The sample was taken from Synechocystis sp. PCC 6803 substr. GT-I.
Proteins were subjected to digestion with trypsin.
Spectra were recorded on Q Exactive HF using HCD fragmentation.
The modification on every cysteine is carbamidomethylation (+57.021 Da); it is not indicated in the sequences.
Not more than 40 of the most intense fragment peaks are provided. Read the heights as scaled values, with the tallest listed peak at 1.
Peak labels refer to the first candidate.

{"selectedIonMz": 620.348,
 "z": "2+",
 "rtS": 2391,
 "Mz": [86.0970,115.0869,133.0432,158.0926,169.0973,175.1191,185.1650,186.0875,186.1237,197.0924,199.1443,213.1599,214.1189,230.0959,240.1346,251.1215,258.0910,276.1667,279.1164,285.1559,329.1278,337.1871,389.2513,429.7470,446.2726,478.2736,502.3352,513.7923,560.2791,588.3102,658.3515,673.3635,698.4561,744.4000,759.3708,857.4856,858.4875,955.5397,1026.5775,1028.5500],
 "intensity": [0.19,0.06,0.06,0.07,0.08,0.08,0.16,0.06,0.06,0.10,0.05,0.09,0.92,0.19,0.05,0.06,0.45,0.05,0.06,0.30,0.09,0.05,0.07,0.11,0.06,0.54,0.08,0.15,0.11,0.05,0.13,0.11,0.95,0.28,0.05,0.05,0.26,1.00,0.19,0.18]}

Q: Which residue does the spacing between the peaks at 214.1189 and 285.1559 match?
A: The peaks are 71.0370 apart, matching alanine (A) with residue mass 71.0371.

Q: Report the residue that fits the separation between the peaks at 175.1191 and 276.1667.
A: The step is 101.0476; threonine (T) has residue mass 101.0477 and matches it.

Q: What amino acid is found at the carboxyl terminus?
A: R = arginine.

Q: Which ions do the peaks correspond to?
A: 955.5397 (y8), 698.4561 (y6), 214.1189 (b2), 478.2736 (y8++), 258.0910 (internal-PC), 285.1559 (b3), 858.4875 (y7), 1026.5775 (y9), 86.0970 (imm L/I), 230.0959 (internal-PC-CO), 185.1650 (internal-VL-CO), 513.7923 (y9++), 429.7470 (y7++), 197.0924 (b2-NH3), 213.1599 (internal-VL), 329.1278 (internal-APC), 169.0973 (internal-AP), 502.3352 (y4), 175.1191 (y1), 389.2513 (y3), 158.0926 (y1-NH3), 133.0432 (imm C(cam)), 186.1237 (a2), 186.0875 (internal-NA), 276.1667 (y2)

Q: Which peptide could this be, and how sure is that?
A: VNAPCPVLLTR
Confidence in the match: high
Next best: none found

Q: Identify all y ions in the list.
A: y1, y2, y3, y4, y6, y7, y8 and y9.

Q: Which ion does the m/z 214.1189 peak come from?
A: The annotation at m/z 214.1189 is b2, which stands for the first 2 residues (VN), charge 1+.

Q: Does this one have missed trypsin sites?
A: No, none.

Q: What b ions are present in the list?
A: b2 and b3.